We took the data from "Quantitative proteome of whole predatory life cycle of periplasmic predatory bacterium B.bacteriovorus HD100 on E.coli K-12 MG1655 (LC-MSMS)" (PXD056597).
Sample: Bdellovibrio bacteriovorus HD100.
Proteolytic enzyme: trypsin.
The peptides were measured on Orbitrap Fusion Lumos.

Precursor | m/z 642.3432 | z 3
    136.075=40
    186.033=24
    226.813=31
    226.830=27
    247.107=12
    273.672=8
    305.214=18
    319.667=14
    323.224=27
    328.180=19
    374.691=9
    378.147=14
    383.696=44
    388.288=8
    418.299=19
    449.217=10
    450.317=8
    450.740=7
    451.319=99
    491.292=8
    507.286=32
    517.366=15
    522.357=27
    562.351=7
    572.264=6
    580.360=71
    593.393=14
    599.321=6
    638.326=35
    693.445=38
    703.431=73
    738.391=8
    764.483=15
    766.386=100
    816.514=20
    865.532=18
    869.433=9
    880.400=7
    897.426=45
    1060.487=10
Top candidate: (tmtpro)-WM(ox)QMYTALEK(tmtpro)
Assignment confidence: 0.99
Other candidates: none close
Theoretical neutral mass: 1924.0084 Da | Matched intensity: 53% | Bond coverage: 9 of 9 | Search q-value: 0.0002
Interpreted peaks: 451.32 [y1], 580.36 [y2], 693.45 [y3], 764.48 [y4], 865.53 [y5], 491.29 [b1], 638.33 [b2], 766.39 [b3], 897.43 [b4], 1060.49 [b5], 562.35 [y2-H2O], 880.40 [b4-NH3], 738.39 [a3], 869.43 [a4], 136.08 [imm(Y)], 305.21 [intact tag]